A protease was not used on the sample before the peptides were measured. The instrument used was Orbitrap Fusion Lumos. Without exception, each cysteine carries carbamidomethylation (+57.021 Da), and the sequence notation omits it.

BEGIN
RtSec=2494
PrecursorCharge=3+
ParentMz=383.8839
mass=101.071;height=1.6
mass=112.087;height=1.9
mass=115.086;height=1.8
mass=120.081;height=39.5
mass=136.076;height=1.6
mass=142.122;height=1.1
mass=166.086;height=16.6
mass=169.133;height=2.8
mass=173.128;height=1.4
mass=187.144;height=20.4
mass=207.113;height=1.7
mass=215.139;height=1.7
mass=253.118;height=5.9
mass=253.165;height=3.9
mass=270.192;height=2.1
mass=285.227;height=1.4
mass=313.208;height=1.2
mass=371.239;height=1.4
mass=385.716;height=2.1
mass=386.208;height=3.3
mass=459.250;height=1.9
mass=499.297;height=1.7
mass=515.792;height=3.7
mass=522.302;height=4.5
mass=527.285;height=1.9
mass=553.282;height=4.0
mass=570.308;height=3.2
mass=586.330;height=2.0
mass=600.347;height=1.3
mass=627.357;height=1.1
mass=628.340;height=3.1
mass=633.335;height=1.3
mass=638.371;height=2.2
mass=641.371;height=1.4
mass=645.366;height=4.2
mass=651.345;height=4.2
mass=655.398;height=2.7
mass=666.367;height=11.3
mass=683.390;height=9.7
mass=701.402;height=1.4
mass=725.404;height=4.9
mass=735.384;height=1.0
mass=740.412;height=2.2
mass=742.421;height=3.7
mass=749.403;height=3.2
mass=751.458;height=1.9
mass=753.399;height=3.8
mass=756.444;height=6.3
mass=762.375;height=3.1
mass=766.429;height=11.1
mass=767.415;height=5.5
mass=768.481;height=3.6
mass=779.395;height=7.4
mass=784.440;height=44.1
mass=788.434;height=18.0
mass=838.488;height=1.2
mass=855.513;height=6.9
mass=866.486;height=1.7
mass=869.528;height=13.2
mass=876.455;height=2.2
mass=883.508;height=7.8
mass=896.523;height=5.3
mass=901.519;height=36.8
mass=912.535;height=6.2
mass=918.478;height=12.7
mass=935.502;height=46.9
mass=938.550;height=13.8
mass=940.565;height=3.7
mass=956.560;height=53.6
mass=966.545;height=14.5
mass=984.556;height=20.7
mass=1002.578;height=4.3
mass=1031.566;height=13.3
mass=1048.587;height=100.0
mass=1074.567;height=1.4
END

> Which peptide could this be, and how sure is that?
TLRQERLSF, 0.99

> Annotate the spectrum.
101.071 imm(Q), 112.087 imm(R-NH3), 120.081 imm(F), 166.086 y1, 187.144 a2, 215.139 b2, 253.118 y2, 270.192 internal-LR, 371.239 b3, 459.250 y7-H2O++, 499.297 b4, 515.792 y8-H2O++, 522.302 y4, 570.308 internal-RQER, 600.347 a5, 628.340 b5, 633.335 y5-H2O, 651.345 y5, 756.444 a6, 762.375 y6-NH3, 766.429 b6-H2O, 767.415 b6-NH3, 779.395 y6, 784.440 b6, 918.478 y7-NH3, 935.502 y7, 956.560 a8, 966.545 b8-H2O, 984.556 b8, 1031.566 y8-NH3, 1048.587 y8